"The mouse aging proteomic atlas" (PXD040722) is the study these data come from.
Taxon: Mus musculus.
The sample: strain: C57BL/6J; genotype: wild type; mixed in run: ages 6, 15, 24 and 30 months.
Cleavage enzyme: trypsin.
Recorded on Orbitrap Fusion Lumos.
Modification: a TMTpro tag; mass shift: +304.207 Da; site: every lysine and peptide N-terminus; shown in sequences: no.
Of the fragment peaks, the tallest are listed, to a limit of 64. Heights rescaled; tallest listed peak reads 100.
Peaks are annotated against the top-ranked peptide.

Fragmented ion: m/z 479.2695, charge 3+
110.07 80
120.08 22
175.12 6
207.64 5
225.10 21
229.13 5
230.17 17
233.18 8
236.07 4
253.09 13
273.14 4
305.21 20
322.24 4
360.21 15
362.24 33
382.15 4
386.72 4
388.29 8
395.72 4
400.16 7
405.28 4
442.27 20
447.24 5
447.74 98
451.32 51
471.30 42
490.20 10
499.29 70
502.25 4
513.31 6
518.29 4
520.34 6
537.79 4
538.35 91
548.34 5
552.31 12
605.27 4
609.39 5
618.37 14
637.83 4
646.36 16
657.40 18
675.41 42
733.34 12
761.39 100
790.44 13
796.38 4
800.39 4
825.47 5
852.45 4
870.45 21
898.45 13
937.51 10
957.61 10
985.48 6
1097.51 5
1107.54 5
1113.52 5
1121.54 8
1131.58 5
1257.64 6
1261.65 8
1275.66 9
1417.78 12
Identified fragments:
451.32,y1 +K
538.35,y2 +S
675.41,y3 +H
790.44,y4 +D
395.72,y4^2
937.51,y5 +F
537.79,y6^2 +H
362.24,b1 +G
499.29,b2 +H
646.36,b3 +F
761.39,b4 +D
898.45,b5 +H
985.48,b6 +S
520.34,y2-18
657.40,y3-18
386.72,y4-18^2
471.30,a2
618.37,a3
870.45,a5
225.10,int. HS
253.09,int. DH
400.16,int. HFD
110.07,immonium H
120.08,immonium F
305.21,intact tag
Candidate sequences:
1. GHFDHSK (99%)
Elemental formula: C52[13C]14H100N14[15N]4O17 | Theoretical neutral mass: 1434.7865 Da | Cleavages seen: 6 of 6 | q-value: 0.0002 | Source protein: Surfeit locus protein 1 (Surf1, P09925) | Species: Mus musculus | Measured neutral mass: 1434.787 Da | Order taken from the database: none